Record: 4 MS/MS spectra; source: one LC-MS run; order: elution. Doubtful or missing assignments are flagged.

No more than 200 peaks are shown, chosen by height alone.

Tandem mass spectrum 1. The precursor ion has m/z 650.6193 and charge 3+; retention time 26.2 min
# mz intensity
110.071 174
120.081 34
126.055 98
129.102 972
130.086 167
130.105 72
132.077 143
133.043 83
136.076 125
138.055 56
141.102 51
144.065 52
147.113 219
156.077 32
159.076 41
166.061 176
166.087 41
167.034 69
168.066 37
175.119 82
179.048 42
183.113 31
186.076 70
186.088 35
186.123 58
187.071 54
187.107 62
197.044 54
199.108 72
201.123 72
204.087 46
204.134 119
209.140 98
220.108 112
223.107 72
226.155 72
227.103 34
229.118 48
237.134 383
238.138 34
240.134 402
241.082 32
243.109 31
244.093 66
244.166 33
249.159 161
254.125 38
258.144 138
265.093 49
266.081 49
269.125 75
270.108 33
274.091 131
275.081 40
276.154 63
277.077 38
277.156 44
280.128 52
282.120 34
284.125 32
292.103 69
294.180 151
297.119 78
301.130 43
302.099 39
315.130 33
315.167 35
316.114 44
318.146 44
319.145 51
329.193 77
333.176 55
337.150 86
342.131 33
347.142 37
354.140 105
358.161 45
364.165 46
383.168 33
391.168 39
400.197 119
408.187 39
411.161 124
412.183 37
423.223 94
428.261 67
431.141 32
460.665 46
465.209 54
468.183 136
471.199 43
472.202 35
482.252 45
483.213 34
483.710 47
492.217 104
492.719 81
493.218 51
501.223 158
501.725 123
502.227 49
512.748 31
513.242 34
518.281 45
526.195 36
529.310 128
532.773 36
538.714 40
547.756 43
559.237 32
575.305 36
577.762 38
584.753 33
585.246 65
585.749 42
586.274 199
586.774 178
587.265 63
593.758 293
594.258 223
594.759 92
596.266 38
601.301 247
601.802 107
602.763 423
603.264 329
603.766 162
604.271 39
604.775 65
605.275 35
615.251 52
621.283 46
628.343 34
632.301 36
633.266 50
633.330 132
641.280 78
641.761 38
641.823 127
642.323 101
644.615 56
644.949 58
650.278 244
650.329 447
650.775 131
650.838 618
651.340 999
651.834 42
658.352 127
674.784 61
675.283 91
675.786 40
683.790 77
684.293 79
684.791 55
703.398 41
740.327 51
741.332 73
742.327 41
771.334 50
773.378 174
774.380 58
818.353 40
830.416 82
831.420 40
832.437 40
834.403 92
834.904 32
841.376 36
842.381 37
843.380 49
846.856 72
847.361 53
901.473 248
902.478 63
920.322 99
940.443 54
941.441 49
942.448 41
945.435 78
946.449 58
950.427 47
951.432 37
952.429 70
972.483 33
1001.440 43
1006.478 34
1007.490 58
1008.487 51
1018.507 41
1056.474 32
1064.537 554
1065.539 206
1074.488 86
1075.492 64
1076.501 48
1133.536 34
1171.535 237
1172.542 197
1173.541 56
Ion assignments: no ion series assigned
Best match: unidentified

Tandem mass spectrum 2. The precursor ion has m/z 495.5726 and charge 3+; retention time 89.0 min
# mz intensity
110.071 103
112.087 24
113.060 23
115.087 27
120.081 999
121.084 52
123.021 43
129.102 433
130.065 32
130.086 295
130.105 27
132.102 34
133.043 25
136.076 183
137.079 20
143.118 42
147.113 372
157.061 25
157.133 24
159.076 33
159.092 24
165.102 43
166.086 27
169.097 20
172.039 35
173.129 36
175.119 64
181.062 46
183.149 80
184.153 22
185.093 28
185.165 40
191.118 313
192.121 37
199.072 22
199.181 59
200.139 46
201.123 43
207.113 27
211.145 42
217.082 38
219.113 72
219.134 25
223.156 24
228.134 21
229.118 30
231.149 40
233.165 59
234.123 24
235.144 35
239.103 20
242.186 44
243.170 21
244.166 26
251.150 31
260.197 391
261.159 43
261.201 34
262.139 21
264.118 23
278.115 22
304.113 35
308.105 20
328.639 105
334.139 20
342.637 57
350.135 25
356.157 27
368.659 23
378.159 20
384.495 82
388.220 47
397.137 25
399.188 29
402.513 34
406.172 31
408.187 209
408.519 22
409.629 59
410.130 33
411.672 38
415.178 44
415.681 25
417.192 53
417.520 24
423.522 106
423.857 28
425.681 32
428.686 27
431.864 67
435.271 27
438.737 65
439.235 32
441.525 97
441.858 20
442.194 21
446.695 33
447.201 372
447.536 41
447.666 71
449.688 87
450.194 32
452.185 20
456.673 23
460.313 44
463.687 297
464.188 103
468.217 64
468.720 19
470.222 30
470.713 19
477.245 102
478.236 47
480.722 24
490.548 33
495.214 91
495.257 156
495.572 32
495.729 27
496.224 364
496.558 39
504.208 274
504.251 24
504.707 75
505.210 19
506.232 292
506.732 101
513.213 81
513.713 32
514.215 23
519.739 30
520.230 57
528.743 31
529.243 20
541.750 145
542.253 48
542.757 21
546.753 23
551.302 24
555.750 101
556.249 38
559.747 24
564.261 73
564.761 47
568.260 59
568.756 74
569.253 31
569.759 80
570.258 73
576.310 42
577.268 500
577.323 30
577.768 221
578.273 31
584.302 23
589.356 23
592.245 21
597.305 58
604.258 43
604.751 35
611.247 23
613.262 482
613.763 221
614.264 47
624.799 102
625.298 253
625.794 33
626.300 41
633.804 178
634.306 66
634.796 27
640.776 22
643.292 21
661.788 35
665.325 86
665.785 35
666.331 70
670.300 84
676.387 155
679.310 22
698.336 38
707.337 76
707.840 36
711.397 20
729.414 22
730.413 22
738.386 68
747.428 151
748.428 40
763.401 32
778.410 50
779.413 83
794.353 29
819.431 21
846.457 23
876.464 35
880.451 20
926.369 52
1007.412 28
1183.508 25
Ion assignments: y1 +K (147.113); y2 +L (260.197); y12++ (633.804); y13++ +F (707.337); b2 +AF (219.113); b9 (926.369); y1-H2O (129.102); y1-NH3 (130.086); y2-H2O (242.186); y2-NH3 (243.170); y11-H2O++ (568.260); y12-H2O++ (624.799); y13-H2O++ (698.336); a2 (191.118); precursor+++ (495.572); imm F (120.081); imm F M+1 (121.084); y1-H2O M+1 (130.105); a2 M+1 (192.121); y2 M+1 (261.201); y12++ M+1 (634.306); y13++ M+1 (707.840)
Best match: AFLGQEAGNLADLK, carrying a calcium ion in place of two protons (+37.947 Da) at an undetermined site, possible, 40% or something unlisted, possible, 60%

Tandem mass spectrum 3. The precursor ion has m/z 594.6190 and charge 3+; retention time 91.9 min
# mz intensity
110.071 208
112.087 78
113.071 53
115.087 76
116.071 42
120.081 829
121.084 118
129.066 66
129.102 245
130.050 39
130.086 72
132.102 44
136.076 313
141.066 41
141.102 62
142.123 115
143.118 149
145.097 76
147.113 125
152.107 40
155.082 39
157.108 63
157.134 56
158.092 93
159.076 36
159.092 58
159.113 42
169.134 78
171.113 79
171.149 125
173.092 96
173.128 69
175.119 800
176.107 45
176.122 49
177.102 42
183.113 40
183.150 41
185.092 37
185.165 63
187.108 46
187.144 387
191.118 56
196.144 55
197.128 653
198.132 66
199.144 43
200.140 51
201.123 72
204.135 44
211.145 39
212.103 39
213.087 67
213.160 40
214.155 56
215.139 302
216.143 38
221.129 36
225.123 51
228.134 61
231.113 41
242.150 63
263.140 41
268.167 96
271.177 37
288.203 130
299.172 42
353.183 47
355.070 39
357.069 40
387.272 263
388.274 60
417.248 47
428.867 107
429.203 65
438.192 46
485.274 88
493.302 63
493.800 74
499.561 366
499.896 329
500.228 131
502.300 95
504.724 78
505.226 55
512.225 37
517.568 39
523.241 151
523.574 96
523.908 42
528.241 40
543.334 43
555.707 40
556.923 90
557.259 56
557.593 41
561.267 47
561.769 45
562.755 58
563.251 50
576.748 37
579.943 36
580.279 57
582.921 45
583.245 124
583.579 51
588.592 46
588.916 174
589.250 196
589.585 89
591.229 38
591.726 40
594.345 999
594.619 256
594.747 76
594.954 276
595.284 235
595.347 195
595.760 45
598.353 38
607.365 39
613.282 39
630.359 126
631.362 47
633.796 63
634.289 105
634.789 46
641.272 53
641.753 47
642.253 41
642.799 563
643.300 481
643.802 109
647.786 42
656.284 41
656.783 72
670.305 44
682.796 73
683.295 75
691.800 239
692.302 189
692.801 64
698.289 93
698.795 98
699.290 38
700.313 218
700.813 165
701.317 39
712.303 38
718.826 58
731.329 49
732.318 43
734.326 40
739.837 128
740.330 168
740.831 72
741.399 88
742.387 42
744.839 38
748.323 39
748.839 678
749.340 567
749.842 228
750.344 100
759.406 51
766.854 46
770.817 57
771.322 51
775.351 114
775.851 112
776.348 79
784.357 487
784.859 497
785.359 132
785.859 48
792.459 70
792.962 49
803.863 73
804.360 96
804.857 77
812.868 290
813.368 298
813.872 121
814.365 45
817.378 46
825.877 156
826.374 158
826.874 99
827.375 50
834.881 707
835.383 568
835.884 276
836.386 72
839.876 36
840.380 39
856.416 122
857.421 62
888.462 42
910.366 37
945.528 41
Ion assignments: y1 +R (175.119); y2 +L (288.203); y3 +V (387.272); y4 +D (502.300); y5 +Q (630.359); y8++ +PNE(ca) (504.724); y9++ +L (561.267); y10++ +Y (642.799); y11++ +D (700.313); y12++ +P (748.839); y12+++ (499.561); y13++ +A (784.357); y13+++ (523.241); y14++ +T (834.881); y14+++ (556.923); b2 +IT (215.139); y1-H2O (157.108); y1-NH3 (158.092); y2-NH3 (271.177); y4-NH3 (485.274); y10-H2O++ (633.796); y10-NH3++ (634.289); y11-NH3++ (691.800); y12-H2O++ (739.837); y12-NH3++ (740.330); y13-H2O++ (775.351); y14-H2O++ (825.877); b2-H2O (197.128); b3-H2O (268.167); a2 (187.144); precursor+++ (594.619); internal TA-CO (145.097); internal TA-H2O (155.082); internal TA (173.092); internal LP-CO (183.150); internal PD-CO (185.092); internal VL-CO (185.165); internal LP (211.145); internal PN (212.103); internal PD (213.087); internal VL (213.160); imm R-NH3 (112.087); imm Y (136.076); y1 M+1 (176.122); b2-H2O M+1 (198.132); b2 M+1 (216.143); y3 M+1 (388.274); y12+++ M+1 (499.896); y12+++ M+2 (500.228); y8++ M+1 (505.226); y13+++ M+1 (523.574); y13+++ M+2 (523.908); y14+++ M+1 (557.259); y14+++ M+2 (557.593); y9++ M+1 (561.769); precursor+++ M+1 (594.954); precursor+++ M+2 (595.284); y5 M+1 (631.362); y10-NH3++ M+1 (634.789); y10++ M+1 (643.300); y10++ M+2 (643.802); y11-NH3++ M+1 (692.302); y11-NH3++ M+2 (692.801); y11++ M+1 (700.813); y11++ M+2 (701.317); y12-NH3++ M+1 (740.831); y12++ M+1 (749.340); y12++ M+2 (749.842); y12++ M+3 (750.344); y13-H2O++ M+1 (775.851); y13-H2O++ M+2 (776.348); y13++ M+1 (784.859); y13++ M+2 (785.359); y13++ M+3 (785.859); y14-H2O++ M+1 (826.374); y14-H2O++ M+2 (826.874); y14-H2O++ M+3 (827.375); y14++ M+1 (835.383); y14++ M+2 (835.884); y14++ M+3 (836.386)
Best match: ITAPDYLPNEQDVLR with a calcium ion in place of two protons (+37.947 Da); the site is not settled, probable, 90%

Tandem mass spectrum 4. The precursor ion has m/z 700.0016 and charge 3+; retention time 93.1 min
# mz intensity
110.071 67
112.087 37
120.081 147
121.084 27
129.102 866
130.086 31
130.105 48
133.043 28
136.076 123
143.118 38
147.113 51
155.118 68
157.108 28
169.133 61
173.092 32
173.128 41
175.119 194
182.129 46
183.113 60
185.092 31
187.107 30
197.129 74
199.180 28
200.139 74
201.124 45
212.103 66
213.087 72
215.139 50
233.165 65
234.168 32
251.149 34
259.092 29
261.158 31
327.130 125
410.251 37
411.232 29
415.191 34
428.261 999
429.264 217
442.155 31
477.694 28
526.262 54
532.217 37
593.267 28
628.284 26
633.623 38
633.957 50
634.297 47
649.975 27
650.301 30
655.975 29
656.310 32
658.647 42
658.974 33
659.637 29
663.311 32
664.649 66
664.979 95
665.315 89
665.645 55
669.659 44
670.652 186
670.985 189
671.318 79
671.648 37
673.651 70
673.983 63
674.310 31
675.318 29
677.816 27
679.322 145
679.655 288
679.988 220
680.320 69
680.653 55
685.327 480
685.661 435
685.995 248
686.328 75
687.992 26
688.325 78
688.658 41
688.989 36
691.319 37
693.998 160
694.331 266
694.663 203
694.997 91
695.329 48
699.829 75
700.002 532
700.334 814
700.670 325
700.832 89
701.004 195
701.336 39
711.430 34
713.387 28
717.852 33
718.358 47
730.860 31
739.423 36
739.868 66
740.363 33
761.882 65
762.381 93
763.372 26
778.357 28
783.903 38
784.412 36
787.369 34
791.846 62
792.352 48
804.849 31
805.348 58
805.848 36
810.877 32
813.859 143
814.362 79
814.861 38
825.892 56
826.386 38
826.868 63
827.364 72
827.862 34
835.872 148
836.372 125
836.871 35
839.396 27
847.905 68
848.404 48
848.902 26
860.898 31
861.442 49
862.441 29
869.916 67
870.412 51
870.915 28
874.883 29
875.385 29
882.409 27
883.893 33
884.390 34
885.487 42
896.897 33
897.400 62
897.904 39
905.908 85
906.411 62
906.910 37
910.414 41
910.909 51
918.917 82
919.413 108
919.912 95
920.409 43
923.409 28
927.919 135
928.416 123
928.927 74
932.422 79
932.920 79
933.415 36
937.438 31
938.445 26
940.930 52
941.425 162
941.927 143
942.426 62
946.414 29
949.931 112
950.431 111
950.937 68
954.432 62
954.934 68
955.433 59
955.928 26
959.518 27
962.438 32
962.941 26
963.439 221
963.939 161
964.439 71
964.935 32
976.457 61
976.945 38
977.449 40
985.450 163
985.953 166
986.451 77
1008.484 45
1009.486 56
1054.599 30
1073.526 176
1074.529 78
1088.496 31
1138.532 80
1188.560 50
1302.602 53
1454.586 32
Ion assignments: y1 +R (175.119); y4 +PVG (428.261); y17++ (869.916); y18++ +C(cam) (949.931); y18+++ (633.623); y19++ +A (985.450); b2 +KA (200.139); b5 +C(cam)GD (532.217); b16++ (835.872); b19++ +PVG (962.438); y1-H2O (157.108); y4-H2O (410.251); y4-NH3 (411.232); y8-NH3 (805.348); y18-H2O++ (940.930); y18-NH3++ (941.425); y19-NH3++ (976.945); b2-H2O (182.129); b2-NH3 (183.113); b16-H2O++ (826.868); b16-NH3++ (827.364); precursor-H2O+++ (693.998); precursor+++ (700.002); imm R-NH3 (112.087); imm C(cam) (133.043); y4 M+1 (429.264); y18+++ M+1 (633.957); y18+++ M+2 (634.297); precursor-H2O+++ M+1 (694.331); precursor-H2O+++ M+2 (694.663); precursor-H2O+++ M+3 (694.997); precursor+++ M+1 (700.334); precursor+++ M+2 (700.670); precursor+++ M+3 (701.004); b16-NH3++ M+1 (827.862); b16++ M+1 (836.372); b16++ M+2 (836.871); y17++ M+1 (870.412); y17++ M+2 (870.915); y18-NH3++ M+1 (941.927); y18-NH3++ M+2 (942.426); y18++ M+1 (950.431); y18++ M+2 (950.937); b19++ M+1 (962.941); y19-NH3++ M+1 (977.449); y19++ M+1 (985.953); y19++ M+2 (986.451)
Best match: KAC(cam)GDSTLTQITAGLDPVGR with a calcium ion in place of two protons (+37.947 Da) (unlocalised), possible, 40% or something unlisted, possible, 60%

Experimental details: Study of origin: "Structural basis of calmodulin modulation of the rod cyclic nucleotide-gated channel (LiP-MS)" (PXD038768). Taxonomy: Bos taurus. Limited proteolysis coupled to mass spectrometry (LiP-MS) was used to map structural changes in the rod cyclic nucleotide-gated channel when it binds calmodulin, directly in native bovine rod outer segment membranes. Membrane suspensions were incubated with increasing amounts of calmodulin (0-3 ug) and briefly digested with proteinase K (LiP), or mock-treated with water as trypsin-only controls, in quadruplicates. The digest was prepared with trypsin. Data were collected with HCD fragmentation on Orbitrap Exploris 480.